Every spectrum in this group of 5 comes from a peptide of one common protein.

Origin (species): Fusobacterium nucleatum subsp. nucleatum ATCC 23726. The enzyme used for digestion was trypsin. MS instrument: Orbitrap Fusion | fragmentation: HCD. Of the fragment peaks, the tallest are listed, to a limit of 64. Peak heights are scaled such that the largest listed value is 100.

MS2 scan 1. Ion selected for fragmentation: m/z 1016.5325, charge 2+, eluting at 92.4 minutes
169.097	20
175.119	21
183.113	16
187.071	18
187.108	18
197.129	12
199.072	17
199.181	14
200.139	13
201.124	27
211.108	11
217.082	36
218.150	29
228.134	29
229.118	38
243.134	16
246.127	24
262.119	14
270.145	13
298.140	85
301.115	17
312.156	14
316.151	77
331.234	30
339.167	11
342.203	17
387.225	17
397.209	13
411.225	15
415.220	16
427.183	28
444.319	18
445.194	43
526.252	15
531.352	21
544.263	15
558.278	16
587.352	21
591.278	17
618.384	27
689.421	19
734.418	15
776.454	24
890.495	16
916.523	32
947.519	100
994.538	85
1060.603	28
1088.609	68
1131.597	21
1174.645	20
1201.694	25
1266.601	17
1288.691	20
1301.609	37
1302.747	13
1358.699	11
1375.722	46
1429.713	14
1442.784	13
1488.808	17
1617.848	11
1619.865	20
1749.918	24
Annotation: y_2 +AK (218.15) | y_3 +L (331.23) | y_4 +L (444.32) | y_5 +S (531.35) | y_6 +S (618.38) | y_7 +A (689.42) | y_8 +S (776.45) | y_9 +N (890.50) | y_10 +G (947.52) | y_11 +I (1060.60) | y_12 +N (1174.65) | y_13 +N (1288.69) | y_14 +S (1375.72) | y_15 +L (1488.81) | y_16 +E (1617.85) | b_2 +VS (187.11) | b_3 +E (316.15) | b_4 +V (415.22) | b_5 +E (544.26) | y_2-H2O (200.14) | y_2-NH3 (201.12) | y_14-NH3 (1358.70) | b_2-H2O (169.10) | b_3-H2O (298.14) | b_4-H2O (397.21) | b_5-H2O (526.25) | a_4 (387.23) | internal-SE-H2O (199.07) | internal-EV-H2O (211.11) | internal-SE (217.08) | internal-NI (228.13) | internal-EV (229.12) | internal-EL (243.13) | internal-VEL (342.20) | internal-SEVE (445.19)
Peptide matches:
#1 VSEVELSNNIGNSASSLLAK (prob. 99%)

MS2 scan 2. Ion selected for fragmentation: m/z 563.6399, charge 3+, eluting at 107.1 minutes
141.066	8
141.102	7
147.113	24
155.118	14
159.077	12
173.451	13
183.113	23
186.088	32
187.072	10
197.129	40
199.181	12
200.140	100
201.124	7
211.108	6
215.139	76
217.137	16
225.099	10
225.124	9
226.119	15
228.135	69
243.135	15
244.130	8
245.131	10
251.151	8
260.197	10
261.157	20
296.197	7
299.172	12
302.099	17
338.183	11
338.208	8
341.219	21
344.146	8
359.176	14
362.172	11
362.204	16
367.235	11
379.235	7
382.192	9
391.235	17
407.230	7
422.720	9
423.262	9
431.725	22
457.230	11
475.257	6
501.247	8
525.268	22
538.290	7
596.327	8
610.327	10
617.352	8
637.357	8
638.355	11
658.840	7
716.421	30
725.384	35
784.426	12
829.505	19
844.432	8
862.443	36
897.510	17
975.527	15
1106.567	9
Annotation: y_1 +K (147.11) | y_2 +N (261.16) | y_3 +T (362.20) | y_4 +Y (525.27) | y_5 +I (638.36) | y_6 +S (725.38) | y_7 +H (862.44) | y_7++ (431.73) | y_8 +I (975.53) | y_9 +M (1106.57) | y_10++ +L (610.33) | b_2 +EL (243.14) | y_2-NH3 (244.13) | y_7-H2O (844.43) | y_7-H2O++ (422.72) | y_11-NH3++ (658.84) | b_2-H2O (225.12) | b_3-H2O (338.21) | a_2 (215.14) | internal-IHS (338.18) | internal-NLM (359.18) | internal-MIH (382.19) | internal-HSIY (501.25)
Peptide matches:
#1 ELLNLMIHSIYTNK (prob. 99%)
Probable second peptide in the scan: NILFVDYLK (2+, m/z 562.82): b_2 (228.14) | y_2 (260.20) | b_3 (341.22) | y_3 (423.26) | y_4 (538.29) | y_5 (637.36) | y_6 (784.43) | y_7 (897.51)

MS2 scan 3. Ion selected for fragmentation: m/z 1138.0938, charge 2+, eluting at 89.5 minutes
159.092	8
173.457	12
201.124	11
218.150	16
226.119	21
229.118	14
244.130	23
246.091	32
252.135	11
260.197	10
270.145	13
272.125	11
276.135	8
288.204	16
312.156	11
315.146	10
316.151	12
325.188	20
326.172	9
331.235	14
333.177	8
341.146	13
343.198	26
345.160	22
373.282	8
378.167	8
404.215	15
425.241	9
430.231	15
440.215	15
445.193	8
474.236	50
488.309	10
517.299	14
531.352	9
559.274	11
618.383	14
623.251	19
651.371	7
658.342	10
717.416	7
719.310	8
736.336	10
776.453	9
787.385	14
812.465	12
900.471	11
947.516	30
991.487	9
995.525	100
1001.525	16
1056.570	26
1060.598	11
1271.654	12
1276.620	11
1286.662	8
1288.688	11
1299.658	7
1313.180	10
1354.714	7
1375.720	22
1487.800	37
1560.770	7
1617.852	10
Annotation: y_2 +AK (218.15) | y_3 +L (331.24) | y_5 +SL (531.35) | y_6 +S (618.38) | y_8 +SA (776.45) | y_10 +GN (947.52) | y_11 +I (1060.60) | y_13 +NN (1288.69) | y_14 +S (1375.72) | y_16 +EL (1617.85) | b_2 +DK (244.13) | b_3 +V (343.20) | b_4 +S (430.23) | b_5 +E (559.27) | b_6 +V (658.34) | b_7 +E (787.39) | b_8 +L (900.47) | y_2-NH3 (201.12) | y_13-NH3 (1271.65) | b_2-H2O (226.12) | b_3-H2O (325.19) | b_3-NH3 (326.17) | internal-VSE (316.15) | internal-SEVE (445.19)
Peptide matches:
#1 DKVSEVELSNNIGNSASSLLAK (prob. 99%)

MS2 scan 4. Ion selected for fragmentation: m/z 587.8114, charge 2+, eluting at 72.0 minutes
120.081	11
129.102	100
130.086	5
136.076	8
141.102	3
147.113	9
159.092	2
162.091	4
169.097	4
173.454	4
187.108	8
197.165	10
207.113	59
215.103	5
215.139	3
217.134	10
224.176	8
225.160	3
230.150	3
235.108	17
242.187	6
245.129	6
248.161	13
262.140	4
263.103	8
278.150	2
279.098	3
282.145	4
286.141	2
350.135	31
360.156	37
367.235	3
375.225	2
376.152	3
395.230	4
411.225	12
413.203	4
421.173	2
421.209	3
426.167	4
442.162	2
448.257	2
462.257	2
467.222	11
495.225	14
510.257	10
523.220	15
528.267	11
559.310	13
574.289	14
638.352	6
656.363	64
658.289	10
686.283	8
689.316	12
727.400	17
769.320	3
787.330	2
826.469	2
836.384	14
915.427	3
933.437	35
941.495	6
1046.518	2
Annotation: y_1 +K (147.11) | y_2 +T (248.16) | y_3 +Y (411.23) | y_4 +Y (574.29) | y_5 +D (689.32) | y_6 +F (836.38) | y_7 +P (933.44) | y_7++ (467.22) | y_8 +L (1046.52) | b_2 +KL (242.19) | y_1-H2O (129.10) | y_1-NH3 (130.09) | y_2-H2O (230.15) | y_7-H2O (915.43) | b_2-H2O (224.18) | b_2-NH3 (225.16) | internal-PFD (360.16) | internal-FDY (426.17) | internal-DYY (442.16) | internal-PFDY (523.22) | internal-PFDYY (686.28) | internal-PFDYYT (787.33) | F immonium (120.08) | Y immonium (136.08)
Peptide matches:
#1 KLPFDYYTK (prob. 99%)
Probable second peptide in the scan: SFDVAPPSIDK (2+, m/z 588.30): b_2 (235.11) | y_2 (262.14) | b_3 (350.14) | y_3 (375.23) | y_4 (462.26) | y_5 (559.31) | y_6 (656.36) | y_7 (727.40) | y_8 (826.47) | y_9 (941.50)

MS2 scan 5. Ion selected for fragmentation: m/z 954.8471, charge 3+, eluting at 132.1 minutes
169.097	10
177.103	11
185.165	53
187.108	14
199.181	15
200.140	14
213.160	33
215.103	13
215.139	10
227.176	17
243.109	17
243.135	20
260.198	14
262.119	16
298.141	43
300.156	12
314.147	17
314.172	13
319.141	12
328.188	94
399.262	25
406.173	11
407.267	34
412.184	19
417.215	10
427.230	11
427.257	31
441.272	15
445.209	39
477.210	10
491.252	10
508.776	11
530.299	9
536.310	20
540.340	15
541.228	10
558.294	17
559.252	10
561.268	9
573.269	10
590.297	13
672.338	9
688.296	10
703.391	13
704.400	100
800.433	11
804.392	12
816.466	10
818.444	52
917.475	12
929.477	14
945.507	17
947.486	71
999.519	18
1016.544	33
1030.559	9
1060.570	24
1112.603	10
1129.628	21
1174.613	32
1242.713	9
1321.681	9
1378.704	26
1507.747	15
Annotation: y_2 +IK (260.20) | y_3 +F (407.27) | y_4 +E (536.31) | y_6 +PA (704.40) | y_7 +N (818.44) | y_8 +E (947.49) | y_9 +I (1060.57) | y_10 +N (1174.61) | y_11 +F (1321.68) | y_12 +G (1378.70) | y_13 +E (1507.75) | b_2 +LV (213.16) | b_3 +D (328.19) | b_4 +V (427.26) | b_5 +L (540.34) | b_8 +YNQ (945.51) | b_9 +A (1016.54) | b_10 +L (1129.63) | b_11 +L (1242.71) | y_8-H2O (929.48) | b_9-NH3 (999.52) | b_10-NH3 (1112.60) | a_2 (185.17) | a_4 (399.26) | internal-PA (169.10) | internal-VD-CO (187.11) | internal-LL-CO (199.18) | internal-VD (215.10) | internal-LE-CO (215.14) | internal-LL (227.18) | internal-NQ (243.11) | internal-LE (243.14) | internal-FN (262.12) | internal-PAE (298.14) | internal-LEG (300.16) | internal-NQA (314.15) | internal-VDV (314.17) | internal-GFN (319.14) | internal-YNQ (406.17) | internal-ENPA (412.18) | internal-NQAL (427.23) | internal-PAEF (445.21) | internal-YNQA (477.21) | internal-DVLY (491.25) | internal-PAEFI (558.29)
Peptide matches:
#1 LVDVLYNQALLLEGFNIENPAEFIK (prob. 99%)

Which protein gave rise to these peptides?
Chaperone protein HtpG (htpG, Q8RGH4).

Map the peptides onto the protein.
ELLNLMIHSIYTNK (14-27), KLPFDYYTK (270-278), DKVSEVELSNNIGNSASSLLAK (504-525), VSEVELSNNIGNSASSLLAK (506-525), LVDVLYNQALLLEGFNIENPAEFIK (576-600).

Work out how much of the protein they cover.
70/607 residues (12%).